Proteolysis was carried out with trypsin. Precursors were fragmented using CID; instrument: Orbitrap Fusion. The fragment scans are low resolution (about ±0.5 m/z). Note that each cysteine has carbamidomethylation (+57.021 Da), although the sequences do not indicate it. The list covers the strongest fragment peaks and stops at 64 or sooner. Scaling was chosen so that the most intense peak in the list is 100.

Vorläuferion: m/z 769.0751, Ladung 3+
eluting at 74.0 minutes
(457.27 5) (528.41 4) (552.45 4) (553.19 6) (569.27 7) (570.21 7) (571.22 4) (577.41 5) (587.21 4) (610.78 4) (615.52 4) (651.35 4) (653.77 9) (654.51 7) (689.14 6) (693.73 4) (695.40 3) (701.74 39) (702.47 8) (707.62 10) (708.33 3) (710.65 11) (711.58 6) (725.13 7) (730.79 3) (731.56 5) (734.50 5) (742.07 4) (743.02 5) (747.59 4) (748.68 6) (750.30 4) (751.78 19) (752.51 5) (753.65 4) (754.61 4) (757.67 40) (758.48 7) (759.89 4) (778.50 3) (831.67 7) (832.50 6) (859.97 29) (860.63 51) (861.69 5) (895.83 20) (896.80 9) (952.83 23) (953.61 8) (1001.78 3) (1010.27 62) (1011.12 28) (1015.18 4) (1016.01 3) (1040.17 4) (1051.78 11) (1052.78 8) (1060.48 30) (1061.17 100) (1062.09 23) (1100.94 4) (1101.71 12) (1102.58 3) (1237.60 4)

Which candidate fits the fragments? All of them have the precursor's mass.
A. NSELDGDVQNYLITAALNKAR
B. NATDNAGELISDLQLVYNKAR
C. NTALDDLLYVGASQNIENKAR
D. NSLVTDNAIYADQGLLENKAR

Answer: B
How many b and y ions match? 3 for A, 13 for B, 6 for C and 4 for D.

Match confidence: 99%
Fragment ions: 1010.27 is y18++ | 1060.48 is y19++ | 859.97 is y15++ | 952.83 is y17++ | 895.83 is y16++ | 710.65 is y12++ | 1051.78 is y19-H2O++ | 707.62 is y19+++ | 653.77 is y11++ | 570.21 is b6-NH3 | 569.27 is b6-H2O | 831.67 is y14++ | 651.35 is y5 | 587.21 is b6 | 750.30 is y6 | 571.22 is b6-NH3 isotope